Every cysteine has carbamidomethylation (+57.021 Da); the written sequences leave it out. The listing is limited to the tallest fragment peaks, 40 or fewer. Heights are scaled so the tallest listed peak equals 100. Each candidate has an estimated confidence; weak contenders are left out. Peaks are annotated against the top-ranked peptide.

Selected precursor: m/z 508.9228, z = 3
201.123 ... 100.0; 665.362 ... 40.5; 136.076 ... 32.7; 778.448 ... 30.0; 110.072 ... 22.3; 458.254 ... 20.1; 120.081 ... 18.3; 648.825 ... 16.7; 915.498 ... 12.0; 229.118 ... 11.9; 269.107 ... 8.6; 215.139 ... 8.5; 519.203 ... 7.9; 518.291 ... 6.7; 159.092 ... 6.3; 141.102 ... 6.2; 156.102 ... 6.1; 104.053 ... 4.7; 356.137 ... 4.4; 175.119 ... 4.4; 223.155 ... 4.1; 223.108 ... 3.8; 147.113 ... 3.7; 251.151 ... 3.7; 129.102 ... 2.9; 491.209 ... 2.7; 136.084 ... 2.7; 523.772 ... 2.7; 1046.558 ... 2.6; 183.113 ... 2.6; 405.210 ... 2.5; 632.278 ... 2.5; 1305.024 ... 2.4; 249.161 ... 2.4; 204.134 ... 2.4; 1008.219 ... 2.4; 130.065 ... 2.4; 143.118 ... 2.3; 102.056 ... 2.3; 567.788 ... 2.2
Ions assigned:
ion	m/z
immonium E	102.056
immonium M	104.053
immonium H	110.072
immonium F	120.081
immonium Y	136.076
y1	175.119
a2	201.123
int. LT	215.139
int. HI-CO	223.155
b2	229.118
int. HI	251.151
int. MH	269.107
int. SMH	356.137
y3	405.210
y7++	458.254
y4	518.291
int. YSMH	519.203
y8++	523.772
y10++	648.825
y5	665.362
y6	778.448
y7	915.498
y8	1046.558
Top hit: DIYSMHIFLTER (high, 99%)
Modified residues: none
Chemical formula: C69H105N17O20S
Precursor mass error: +1.5 ppm
Intensity explained: 87%
Backbone bonds with an ion: 8 of 11
Species: Homo sapiens
Measured neutral mass: 1523.747 Da
Order not fixed by the main ion series: D1-I2, Y3-S4, T10-E11

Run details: Sample species: Homo sapiens. FFPE tissue protein extraction, FASP digestion, SAX fractionation into 6 fractions, super-SILAC heavy-labelled spike-in standard; LC-MS/MS on Q Exactive. The sample: material: prostate tissue, FFPE radical prostatectomy; extract: whole cell protein extract, FASP digest; method: super-SILAC spike-in, SAX fractionation, Q Exactive. Enzyme used for proteolysis: trypsin. The spectra were recorded with HCD fragmentation.